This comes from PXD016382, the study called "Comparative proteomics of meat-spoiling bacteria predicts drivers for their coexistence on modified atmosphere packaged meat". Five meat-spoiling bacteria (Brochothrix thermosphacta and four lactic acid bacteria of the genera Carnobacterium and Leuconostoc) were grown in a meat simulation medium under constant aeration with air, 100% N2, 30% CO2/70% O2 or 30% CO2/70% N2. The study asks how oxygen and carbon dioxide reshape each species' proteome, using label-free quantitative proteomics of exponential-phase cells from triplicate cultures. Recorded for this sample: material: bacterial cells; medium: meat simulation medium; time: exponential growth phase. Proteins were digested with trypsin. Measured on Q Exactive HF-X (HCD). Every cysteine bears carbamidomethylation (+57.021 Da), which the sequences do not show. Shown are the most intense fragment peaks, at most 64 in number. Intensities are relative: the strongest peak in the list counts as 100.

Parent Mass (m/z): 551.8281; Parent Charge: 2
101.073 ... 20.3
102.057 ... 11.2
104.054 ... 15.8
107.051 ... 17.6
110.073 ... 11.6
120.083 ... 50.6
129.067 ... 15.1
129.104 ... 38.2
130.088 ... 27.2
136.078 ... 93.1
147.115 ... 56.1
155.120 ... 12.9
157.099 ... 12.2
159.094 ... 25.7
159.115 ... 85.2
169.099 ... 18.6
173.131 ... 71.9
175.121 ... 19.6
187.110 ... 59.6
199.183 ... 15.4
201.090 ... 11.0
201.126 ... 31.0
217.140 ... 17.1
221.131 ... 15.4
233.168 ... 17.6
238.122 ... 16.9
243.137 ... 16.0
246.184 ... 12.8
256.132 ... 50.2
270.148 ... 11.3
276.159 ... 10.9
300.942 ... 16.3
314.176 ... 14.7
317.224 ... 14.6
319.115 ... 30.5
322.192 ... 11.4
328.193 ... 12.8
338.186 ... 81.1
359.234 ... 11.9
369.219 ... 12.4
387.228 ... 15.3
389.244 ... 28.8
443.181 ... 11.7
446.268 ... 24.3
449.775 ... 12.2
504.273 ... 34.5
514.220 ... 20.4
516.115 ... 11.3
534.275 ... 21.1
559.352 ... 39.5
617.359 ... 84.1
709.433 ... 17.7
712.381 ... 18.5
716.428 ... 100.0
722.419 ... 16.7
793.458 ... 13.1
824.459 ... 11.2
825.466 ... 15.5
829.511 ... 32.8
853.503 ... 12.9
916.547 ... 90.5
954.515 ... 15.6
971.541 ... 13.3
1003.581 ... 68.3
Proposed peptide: VSSLVLDLEK [almost certain]
Elemental formula: C49H87N11O17 | Theoretical neutral mass: 1101.6281 Da | Precursor error: +12.2 ppm | From protein: YhgE/Pip domain-containing protein (RAK27_10525, A0AAW9JU87) | Neutral mass: 1101.642 Da
Ions assigned: immonium E (102.057); y1-H2O+ (129.104); y1-NH3+ (130.088); y1+ (147.115); a2+ (159.115); b2-H2O+ (169.099); int SL-CO (173.131); b2+ (187.110); int SL (201.126); int LE (243.137); b3-H2O+ (256.132); y2+ (276.159); int VLD (328.193); a4+ (359.234); b4-H2O+ (369.219); b4+ (387.228); y3+ (389.244); y8-H2O++ (449.775); y4+ (504.273); y5+ (617.359); y6+ (716.428); y7+ (829.511); y8+ (916.547); y9+ (1003.581)